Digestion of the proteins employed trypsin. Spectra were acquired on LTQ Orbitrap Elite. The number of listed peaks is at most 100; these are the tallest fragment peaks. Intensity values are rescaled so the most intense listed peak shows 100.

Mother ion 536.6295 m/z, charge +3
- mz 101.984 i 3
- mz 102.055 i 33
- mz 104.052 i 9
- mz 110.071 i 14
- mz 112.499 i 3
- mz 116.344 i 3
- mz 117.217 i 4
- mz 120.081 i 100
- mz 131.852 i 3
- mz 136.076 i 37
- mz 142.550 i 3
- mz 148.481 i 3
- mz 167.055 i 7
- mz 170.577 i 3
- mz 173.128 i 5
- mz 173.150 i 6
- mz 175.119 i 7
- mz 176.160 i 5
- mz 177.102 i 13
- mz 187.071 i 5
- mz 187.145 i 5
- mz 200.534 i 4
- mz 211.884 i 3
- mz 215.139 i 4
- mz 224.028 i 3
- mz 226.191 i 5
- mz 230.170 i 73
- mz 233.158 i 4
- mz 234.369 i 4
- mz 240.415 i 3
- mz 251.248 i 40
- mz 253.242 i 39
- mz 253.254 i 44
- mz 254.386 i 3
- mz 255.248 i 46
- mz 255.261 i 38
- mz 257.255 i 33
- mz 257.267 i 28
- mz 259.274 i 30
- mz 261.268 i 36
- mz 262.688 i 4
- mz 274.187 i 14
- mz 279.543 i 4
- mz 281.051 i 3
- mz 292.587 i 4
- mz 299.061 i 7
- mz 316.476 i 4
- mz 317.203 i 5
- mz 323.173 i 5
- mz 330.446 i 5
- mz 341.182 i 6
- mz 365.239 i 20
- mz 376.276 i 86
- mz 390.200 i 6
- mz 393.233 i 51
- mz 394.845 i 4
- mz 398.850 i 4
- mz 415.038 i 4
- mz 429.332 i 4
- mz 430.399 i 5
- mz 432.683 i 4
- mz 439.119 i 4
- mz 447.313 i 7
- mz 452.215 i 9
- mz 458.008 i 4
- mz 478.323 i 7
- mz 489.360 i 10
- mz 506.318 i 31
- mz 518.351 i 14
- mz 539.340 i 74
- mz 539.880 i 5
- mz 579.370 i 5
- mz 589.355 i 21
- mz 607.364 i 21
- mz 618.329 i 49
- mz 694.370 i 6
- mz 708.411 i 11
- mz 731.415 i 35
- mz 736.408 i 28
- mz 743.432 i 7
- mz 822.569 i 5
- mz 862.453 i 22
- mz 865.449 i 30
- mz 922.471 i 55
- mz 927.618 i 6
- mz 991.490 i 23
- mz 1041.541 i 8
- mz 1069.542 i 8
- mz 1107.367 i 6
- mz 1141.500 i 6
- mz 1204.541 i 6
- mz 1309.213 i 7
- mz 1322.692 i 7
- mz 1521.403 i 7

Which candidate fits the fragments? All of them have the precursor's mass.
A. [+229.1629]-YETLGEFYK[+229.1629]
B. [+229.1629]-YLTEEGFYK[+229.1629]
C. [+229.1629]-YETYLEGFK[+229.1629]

Option B. b and y ions matched: 6 for A, 10 for B and 2 for C.

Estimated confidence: confident, 99%
Assigned peaks:
- y_1, 376.28
- y_2, 539.34
- y_4, 743.43
- b_1, 393.23
- b_2, 506.32
- b_3, 607.36
- b_4, 736.41
- b_5, 865.45
- b_6, 922.47
- b_7, 1069.54
- b_3-H2O, 589.36
- a_1, 365.24
- a_2, 478.32
- a_3, 579.37
- a_4, 708.41
- a_7, 1041.54
- immonium E, 102.06
- immonium F, 120.08
- immonium Y, 136.08
- cleaved tag, 230.17